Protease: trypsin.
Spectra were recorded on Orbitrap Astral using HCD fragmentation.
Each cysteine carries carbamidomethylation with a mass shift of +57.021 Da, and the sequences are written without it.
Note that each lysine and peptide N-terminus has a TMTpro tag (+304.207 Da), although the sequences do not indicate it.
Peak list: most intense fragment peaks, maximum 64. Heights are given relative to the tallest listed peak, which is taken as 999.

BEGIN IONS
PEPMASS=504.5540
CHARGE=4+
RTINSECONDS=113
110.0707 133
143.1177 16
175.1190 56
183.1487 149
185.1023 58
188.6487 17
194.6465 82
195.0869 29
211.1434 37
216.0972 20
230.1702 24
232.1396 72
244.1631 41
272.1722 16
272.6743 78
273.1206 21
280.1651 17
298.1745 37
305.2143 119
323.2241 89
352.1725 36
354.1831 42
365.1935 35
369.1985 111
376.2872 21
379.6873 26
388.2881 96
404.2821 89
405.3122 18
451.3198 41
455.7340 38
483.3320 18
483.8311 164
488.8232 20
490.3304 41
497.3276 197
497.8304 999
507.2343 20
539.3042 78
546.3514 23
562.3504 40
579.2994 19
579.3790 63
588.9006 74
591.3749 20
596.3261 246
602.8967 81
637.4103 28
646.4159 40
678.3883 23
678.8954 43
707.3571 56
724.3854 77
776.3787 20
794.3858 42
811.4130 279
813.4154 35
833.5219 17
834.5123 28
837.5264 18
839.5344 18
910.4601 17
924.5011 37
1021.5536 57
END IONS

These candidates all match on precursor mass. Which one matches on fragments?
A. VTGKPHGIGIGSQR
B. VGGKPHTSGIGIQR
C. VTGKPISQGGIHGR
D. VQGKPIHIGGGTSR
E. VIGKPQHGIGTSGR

C, sequence VTGKPISQGGIHGR. Matches (b and y ions) = 7 for A, 2 for B, 16 for C, 2 for D and 3 for E.

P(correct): 0.99
Fragment ions: y1 = 175.1190; y2 = 232.1396; y3 = 369.1985; y3²⁺ = 185.1023; y5 = 539.3042; y6 = 596.3261; y7 = 724.3854; y8 = 811.4130; y9 = 924.5011; y10 = 1021.5536; b1 = 404.2821; b3 = 562.3504; b4²⁺ = 497.8304; b5²⁺ = 546.3514; b6²⁺ = 602.8967; b7²⁺ = 646.4159; y3-NH3 = 352.1725; y6-NH3 = 579.2994; y7-NH3 = 707.3571; y7-NH3²⁺ = 354.1831; y8-NH3 = 794.3858; b4-H2O²⁺ = 488.8232; b7-H2O²⁺ = 637.4103; a1 = 376.2872; int PI-CO = 183.1487; int HG = 195.0869; int PI = 211.1434; int SQ = 216.0972; int SQG = 273.1206; int PIS-H2O = 280.1651; int PIS = 298.1745; int GGIH = 365.1935; int GK = 490.3304; int TGK = 591.3749; immonium H = 110.0707; tag ion = 305.2143